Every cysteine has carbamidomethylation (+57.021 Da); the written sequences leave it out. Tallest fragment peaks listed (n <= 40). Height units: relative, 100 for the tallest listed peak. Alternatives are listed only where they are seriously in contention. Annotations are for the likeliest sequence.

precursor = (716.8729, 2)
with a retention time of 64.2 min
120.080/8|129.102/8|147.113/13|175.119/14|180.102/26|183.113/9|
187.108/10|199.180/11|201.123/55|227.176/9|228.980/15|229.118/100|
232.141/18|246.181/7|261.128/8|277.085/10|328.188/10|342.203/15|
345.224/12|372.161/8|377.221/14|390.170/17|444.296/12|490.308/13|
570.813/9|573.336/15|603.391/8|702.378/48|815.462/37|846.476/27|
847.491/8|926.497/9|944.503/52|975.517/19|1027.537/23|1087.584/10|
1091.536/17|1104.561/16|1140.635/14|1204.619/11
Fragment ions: 175.119 [y1 +R], 232.141 [y2 +G], 345.224 [y3 +I], 444.296 [y4 +V], 573.336 [y5 +E], 702.378 [y6 +E], 815.462 [y7 +I], 944.503 [y8 +E], 1091.536 [y9 +M(+15.99)], 1204.619 [y10 +L], 229.118 [b2 +VE], 342.203 [b3 +L], 926.497 [y8-H2O], 1027.537 [y9-CH4SO], 201.123 [a2], 261.128 [LM(+15.99) internal], 277.085 [M(+15.99)E internal], 372.161 [ELM(+15.99)-H2O internal], 390.170 [ELM(+15.99) internal]
Peptide: VELM(+15.99)EIEEVIGR
Confidence: confident, 99%
Formula: C61H105N15O22S
Monoisotopic mass: 1431.7279 Da
Error: +2.3 ppm
Share of listed intensity explained: 64%
Bond coverage: 10 of 11
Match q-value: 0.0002
Measured neutral mass: 1431.731 Da
Residues whose order the peaks leave open: V1-E2

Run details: Sample details: organism: Metallosphaera javensis; material: whole cells; treatment: none (host monoculture). Peptides were produced with trypsin as the protease. Measured on Orbitrap Exploris 480 (HCD).